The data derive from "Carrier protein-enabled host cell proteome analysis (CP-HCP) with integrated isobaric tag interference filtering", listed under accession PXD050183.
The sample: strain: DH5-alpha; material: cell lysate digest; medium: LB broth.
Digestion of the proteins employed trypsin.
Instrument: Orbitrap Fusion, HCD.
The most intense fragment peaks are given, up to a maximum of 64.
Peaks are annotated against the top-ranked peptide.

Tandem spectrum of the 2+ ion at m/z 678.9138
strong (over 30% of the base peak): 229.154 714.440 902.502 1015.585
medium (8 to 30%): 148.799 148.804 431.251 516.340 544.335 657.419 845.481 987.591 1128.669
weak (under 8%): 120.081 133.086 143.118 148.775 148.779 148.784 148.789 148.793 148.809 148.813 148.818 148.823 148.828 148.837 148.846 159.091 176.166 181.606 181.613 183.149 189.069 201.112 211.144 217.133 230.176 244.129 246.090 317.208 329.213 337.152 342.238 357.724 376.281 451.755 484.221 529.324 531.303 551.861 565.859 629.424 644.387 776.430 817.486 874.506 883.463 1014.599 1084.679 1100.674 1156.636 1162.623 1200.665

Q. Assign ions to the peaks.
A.
y_2 +PL: 229.154
y_3 +L: 342.238
b_1 +[TMT6plex]-S: 317.208
b_2 +N: 431.251
b_3 +L: 544.335
b_4 +I: 657.419
b_5 +G: 714.440
b_6 +M: 845.481
b_7 +G: 902.502
b_8 +I: 1015.585
b_9 +L: 1128.669
y_2-18: 211.144
a_3: 516.340
a_4: 629.424
a_6: 817.486
a_7: 874.506
a_8: 987.591
a_9: 1100.674
int. GM: 189.069
int. GMG: 246.090

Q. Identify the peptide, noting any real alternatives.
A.
1. [TMT6plex]-SNLIGMGILPL (prob. 99%)

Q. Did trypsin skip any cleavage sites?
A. The peptide contains none.

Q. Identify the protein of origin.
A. Aconitate hydratase A (acnA, P25516), residues 804 to 814.

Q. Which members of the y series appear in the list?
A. y2 and y3.